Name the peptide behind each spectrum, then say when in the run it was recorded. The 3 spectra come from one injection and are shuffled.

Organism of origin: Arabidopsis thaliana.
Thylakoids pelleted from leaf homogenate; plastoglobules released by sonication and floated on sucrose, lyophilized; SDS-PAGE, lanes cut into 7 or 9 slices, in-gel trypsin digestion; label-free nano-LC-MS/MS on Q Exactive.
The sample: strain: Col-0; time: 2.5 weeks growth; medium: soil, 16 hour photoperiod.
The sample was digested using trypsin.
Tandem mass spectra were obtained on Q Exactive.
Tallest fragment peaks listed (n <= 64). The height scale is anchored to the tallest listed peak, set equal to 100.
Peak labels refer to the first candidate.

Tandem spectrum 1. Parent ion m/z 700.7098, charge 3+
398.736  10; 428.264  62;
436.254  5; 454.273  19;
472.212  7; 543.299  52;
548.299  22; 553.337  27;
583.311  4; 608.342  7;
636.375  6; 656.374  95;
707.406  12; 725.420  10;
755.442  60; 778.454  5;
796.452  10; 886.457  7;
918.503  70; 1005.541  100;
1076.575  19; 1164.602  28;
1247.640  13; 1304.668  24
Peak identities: 1005.54 -> y9; 656.37 -> y6; 918.50 -> y8; 428.26 -> y4; 755.44 -> y7; 543.30 -> y5; 1164.60 -> b14-H2O; 553.34 -> b6; 1304.67 -> y13; 454.27 -> b5; 1076.58 -> y10; 1247.64 -> y12; 707.41 -> b8-H2O; 796.45 -> b9; 725.42 -> b8; 886.46 -> y19-NH3++; 636.38 -> b7-H2O; 778.45 -> b9-H2O; 436.25 -> b5-H2O
Best match: PLTAAVTAAGGNASYVLDGVPR
Probability correct: 0.99
Eluted at 37.0 min

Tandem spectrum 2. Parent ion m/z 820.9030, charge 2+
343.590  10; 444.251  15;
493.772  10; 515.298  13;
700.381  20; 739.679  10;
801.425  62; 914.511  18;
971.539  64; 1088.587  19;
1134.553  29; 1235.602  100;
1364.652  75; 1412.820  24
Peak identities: 1235.60 -> y12; 1364.65 -> y13; 971.54 -> y10; 801.43 -> y8; 1134.55 -> y11; 700.38 -> y7; 914.51 -> y9; 444.25 -> y4; 515.30 -> y5
Best match: YLETM(diox)GLTGQATAPR
Probability correct: 0.90
Eluted at 29.9 min

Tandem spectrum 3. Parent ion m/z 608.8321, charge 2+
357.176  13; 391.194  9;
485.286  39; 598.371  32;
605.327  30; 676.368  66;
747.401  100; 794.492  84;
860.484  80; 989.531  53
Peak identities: 747.40 -> y7; 860.48 -> y8; 676.37 -> y6; 989.53 -> y9; 605.33 -> y5; 357.18 -> b4; 391.19 -> y3
Best match: AGVELAATISER
Probability correct: 0.99
Eluted at 30.7 min